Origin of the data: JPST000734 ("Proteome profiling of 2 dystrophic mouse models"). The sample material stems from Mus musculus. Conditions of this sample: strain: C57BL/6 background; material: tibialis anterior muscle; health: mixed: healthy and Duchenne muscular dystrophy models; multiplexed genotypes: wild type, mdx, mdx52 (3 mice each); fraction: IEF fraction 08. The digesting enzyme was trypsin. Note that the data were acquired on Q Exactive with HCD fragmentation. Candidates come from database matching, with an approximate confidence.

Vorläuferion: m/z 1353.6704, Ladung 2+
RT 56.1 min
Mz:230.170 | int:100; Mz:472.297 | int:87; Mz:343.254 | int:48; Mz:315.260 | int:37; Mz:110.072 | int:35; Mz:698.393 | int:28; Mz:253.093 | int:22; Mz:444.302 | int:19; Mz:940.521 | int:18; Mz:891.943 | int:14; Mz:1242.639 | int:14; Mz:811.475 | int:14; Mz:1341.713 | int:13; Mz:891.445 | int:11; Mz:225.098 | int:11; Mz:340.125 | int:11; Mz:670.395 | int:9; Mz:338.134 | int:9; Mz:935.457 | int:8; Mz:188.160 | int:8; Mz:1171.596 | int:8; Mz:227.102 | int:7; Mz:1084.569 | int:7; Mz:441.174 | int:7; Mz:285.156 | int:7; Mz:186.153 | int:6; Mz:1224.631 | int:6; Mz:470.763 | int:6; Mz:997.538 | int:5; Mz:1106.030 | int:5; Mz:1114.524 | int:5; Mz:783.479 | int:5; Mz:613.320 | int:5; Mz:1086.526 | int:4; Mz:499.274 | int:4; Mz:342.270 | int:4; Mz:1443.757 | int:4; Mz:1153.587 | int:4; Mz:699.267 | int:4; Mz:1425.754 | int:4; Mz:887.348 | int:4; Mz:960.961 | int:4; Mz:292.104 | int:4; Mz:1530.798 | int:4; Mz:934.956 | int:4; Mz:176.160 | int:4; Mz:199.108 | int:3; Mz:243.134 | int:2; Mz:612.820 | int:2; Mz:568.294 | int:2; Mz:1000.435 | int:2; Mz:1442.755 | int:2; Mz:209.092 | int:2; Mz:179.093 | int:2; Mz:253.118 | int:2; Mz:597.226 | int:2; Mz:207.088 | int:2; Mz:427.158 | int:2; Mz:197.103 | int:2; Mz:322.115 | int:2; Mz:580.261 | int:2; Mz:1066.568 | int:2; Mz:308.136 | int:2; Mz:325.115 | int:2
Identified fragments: y2 +SF at 253.118, b1 +[TMT6plex]-I at 343.254, b2 +E at 472.297, b4 +PE at 698.393, b5 +L at 811.475, b6 +E at 940.521, b7 +G at 997.538, b8 +S at 1084.569, b9 +S at 1171.596, b10 +A at 1242.639, b11 +V at 1341.713, b12 +T at 1442.755, b15++ +SHD at 891.445, b16++ +S at 934.956, b20++ at 1114.524, b8-H2O at 1066.568, b9-H2O at 1153.587, b10-H2O at 1224.631, a1 at 315.260, a2 at 444.302, a4 at 670.395, a5 at 783.479, internal-SH-CO at 197.103, internal-EP-CO at 199.108, internal-SH-H2O at 207.088, internal-EP-H2O at 209.092, internal-SH at 225.098, internal-EP at 227.102, internal-EL at 243.134, internal-HD at 253.093, internal-NGL at 285.156, internal-SHD-H2O at 322.115, internal-SHD at 340.125, internal-SHDS at 427.158, internal-TSHD at 441.174, immonium H at 110.072, intact tag at 230.170, b15++ 13C at 891.943
Assignment: [TMT6plex]-IEPELEGSSAVTSHDSSTNGLISF
Match confidence: very strong, 99%
Calculated mass: 2705.3235 Da; Precursor error: +1.0 ppm; Bond coverage: 15 of 23; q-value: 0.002; From protein: Glucose-6-phosphate isomerase (Gpi, P06745); Location: 525-548; Neutral mass: 2705.326 Da; Cleavage: one end was not made by the enzyme; Order not fixed by the main ion series: P3-E4, S13-D15, S17-G20, S23-F24